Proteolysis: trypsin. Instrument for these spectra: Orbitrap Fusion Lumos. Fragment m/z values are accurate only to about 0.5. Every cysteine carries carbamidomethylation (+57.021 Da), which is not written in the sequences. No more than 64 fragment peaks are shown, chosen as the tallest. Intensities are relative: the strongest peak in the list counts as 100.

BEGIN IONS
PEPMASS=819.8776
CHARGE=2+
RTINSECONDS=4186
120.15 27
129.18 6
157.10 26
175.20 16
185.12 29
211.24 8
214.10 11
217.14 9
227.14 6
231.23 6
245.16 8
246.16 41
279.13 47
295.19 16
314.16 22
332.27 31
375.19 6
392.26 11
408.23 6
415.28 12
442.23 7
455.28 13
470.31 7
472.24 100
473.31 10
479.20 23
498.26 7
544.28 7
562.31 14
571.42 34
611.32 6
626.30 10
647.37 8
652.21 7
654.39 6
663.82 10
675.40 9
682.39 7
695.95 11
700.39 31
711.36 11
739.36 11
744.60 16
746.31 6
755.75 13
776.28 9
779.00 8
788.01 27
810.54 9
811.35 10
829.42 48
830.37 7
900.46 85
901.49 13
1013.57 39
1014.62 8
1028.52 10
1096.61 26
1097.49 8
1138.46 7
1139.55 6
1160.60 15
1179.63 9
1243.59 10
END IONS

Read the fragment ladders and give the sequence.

Precursor record: m/z 819.8776 | charge 2+ | neutral mass 1637.741 Da.

The y series goes from the C-terminus, and its starting value is water plus a proton (19.018):
y1 175.20: +156.18 = R
y2 246.16: +70.96 = A
y3 375.19: +129.03 = E
y4 472.24: +97.05 = P
y5 571.42: +99.18 = V
y6 700.39: +128.97 = E
y7 829.42: +129.03 = E
y8 900.46: +71.04 = A
y9 1013.57: +113.11 = L/I
y10 1160.60: +147.03 = a mass that would fit F, or M(+15.99)
From the final y ion to the whole peptide (MH+): 478.15 = a stretch that the mass alone does not identify

The b ions, taken from the N-terminus, build up from a proton (1.007):
b2 185.12: +184.11 = a gap (could be A + L/I, or P + S, in either order)
b3 332.27: +147.15 = F
b4 479.20: +146.93 = a mass that would fit F, or M(+15.99)
b5 626.30: +147.10 = a mass that would fit F, or M(+15.99)
b6 739.36: +113.06 = L/I

So far the sequence reads [184.11 Da]F[146.93 Da][147.10 Da]LAEEVPEAR, with masses in place of the unread parts. L stands for leucine or isoleucine, which have the same mass.

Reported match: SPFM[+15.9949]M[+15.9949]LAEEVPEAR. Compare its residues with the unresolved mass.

SP weighs 184.085, for the gap of 184.11.
M[+15.9949] weighs 147.035, for the gap of 146.93.
M[+15.9949] weighs 147.035, for the gap of 147.10.
Its calculated mass is 1637.743 Da, and the precursor gives 1637.741.

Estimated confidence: almost certain, 99%
Explained peaks: 472.24: y4 | 900.46: y8 | 829.42: y7 | 246.16: y2 | 1013.57: y9 | 571.42: y5 | 332.27: b3 | 700.39: y6 | 185.12: b2 | 120.15: Imm-F | 157.10: a2 or y1-18 | 479.20: b4 | 314.16: b3-18 | 175.20: y1 | 1160.60: y10 | 455.28: y4-17 | 901.49: y8 M+1 | 415.28: y7(2+) | 711.36: a6 | 739.36: b6 | 473.31: y4 M+1 | 626.30: b5 | 1014.62: y9 M+1 | 682.39: y6-18 | 830.37: y7 M+1 | 498.26: y9-18(2+) | 375.19: y3 | 654.39: y11(2+)